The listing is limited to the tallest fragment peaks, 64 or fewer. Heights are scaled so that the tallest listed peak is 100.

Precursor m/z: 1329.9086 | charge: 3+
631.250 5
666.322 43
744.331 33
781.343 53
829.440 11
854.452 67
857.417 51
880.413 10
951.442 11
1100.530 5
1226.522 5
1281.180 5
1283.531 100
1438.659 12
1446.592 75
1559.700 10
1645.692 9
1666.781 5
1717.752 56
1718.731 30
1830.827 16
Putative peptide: GGEQGAMLIGWSGDNGDPDNWLGTLYGC(+57.02)DAVDGNNFSK
ID confidence: probable
Modifications: carbamidomethylation on C28
Elemental formula: C170H247N47O61S2
Calculated mass: 3986.7112 Da
Explained intensity: 79%
Bonds covered: 15 of 37
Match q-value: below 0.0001
Taxon: Pseudomonas putida
Residues the ladder does not order: G1-M7, G10-W11, S12-D17, P18-W21, G23-T24, C28-D29, G33-K38
Fragment assignments:
y12	1283.531
y13	1446.592
y16	1717.752
y7	781.343
b9	857.417
y6	666.322
b8	744.331
y17	1830.827
y9	951.442
y8	880.413
y14	1559.700
b17	1645.692
b7	631.250
b11	1100.530
y11	1226.522

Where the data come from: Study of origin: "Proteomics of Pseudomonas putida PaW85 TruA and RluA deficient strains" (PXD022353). The sample analysed here came from Pseudomonas putida KT2440. Sample details: strain: PaW85 (KT2440 isogenic); material: whole cells; genotype: rluA deletion; medium: M9 glucose + casamino acids; time: mid-log phase. Proteins were subjected to digestion with trypsin. Instrument: LTQ Orbitrap XL.